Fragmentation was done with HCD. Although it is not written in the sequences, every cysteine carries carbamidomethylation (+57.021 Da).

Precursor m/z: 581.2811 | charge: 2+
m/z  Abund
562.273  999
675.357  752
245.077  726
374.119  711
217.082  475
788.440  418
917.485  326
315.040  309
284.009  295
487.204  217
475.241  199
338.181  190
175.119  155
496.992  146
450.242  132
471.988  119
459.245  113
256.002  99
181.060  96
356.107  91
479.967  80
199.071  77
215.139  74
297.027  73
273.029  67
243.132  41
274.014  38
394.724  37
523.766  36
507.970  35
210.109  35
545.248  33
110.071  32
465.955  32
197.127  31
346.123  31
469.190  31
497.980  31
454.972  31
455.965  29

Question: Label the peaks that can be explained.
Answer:
* 110.071 = imm H
* 175.119 = y1
* 215.139 = internal-EL-CO
* 217.082 = a2
* 243.132 = internal-EL
* 245.077 = b2
* 338.181 = y2
* 346.123 = a3
* 356.107 = b3-H2O
* 374.119 = b3
* 394.724 = y6^2
* 450.242 = y7-H2O^2
* 459.245 = y7^2
* 469.190 = b4-H2O
* 475.241 = y3
* 487.204 = b4
* 523.766 = y8^2
* 545.248 = y4-NH3
* 562.273 = y4
* 675.357 = y5
* 788.440 = y6
* 917.485 = y7

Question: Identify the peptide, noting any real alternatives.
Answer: DEELISHYR
Chance of being right: 0.99
Alternatives: nothing close

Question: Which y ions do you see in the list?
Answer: y1, y2, y3, y4, y5, y6, y7 and y8.